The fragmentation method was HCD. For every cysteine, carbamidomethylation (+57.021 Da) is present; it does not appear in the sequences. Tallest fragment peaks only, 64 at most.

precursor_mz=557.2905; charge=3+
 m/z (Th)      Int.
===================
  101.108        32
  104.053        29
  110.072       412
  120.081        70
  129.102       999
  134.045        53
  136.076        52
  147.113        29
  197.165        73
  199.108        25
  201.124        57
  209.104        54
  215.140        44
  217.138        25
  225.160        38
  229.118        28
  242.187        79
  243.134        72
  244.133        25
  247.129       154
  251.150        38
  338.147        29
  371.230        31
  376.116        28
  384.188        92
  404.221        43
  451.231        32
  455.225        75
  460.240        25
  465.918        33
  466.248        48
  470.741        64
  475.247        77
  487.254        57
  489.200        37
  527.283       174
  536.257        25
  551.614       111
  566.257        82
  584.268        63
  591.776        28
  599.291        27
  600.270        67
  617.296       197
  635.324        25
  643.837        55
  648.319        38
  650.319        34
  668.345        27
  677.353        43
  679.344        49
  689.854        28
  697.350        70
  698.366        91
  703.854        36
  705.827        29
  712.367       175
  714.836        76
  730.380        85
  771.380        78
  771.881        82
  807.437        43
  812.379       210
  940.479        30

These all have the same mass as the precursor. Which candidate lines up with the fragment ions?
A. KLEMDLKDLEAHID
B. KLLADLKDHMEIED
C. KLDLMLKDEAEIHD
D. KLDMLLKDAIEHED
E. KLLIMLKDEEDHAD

It is A, KLEMDLKDLEAHID. Looking at matched b and y ions, we get 20 for A, 4 for B, 7 for C, 4 for D and 4 for E.

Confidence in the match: 99%
Labelled peaks:
ion	m/z
y1 +D	134.045
y2 +I	247.129
y3 +H	384.188
y4 +A	455.225
y5 +E	584.268
y6 +L	697.350
y7 +D	812.379
y8 +K	940.479
y8^2+	470.741
y9^2+ +L	527.283
y11^2+ +MD	650.319
y12^2+ +E	714.836
y13^2+ +L	771.380
b2 +KL	242.187
b3 +E	371.230
b5 +MD	617.296
b6 +L	730.380
b8^2+ +KD	487.254
b11^2+ +LEA	643.837
b12^2+ +H	712.367
y2-H2O	229.118
y5-H2O	566.257
y6-H2O	679.344
y12-H2O^2+	705.827
b2-NH3	225.160
b5-H2O	599.291
b5-NH3	600.270
b11-NH3^2+	635.324
b12-NH3^2+	703.854
a1	101.108
precursor-NH3^3+	551.614
internal AH	209.104
internal LE-CO	215.140
internal LE	243.134
internal HI	251.150
internal EAH	338.147
internal EMD	376.116
internal LEAH	451.231
internal LEMD	489.200
imm(M)	104.053
imm(H)	110.072
y13^2+ M+1	771.881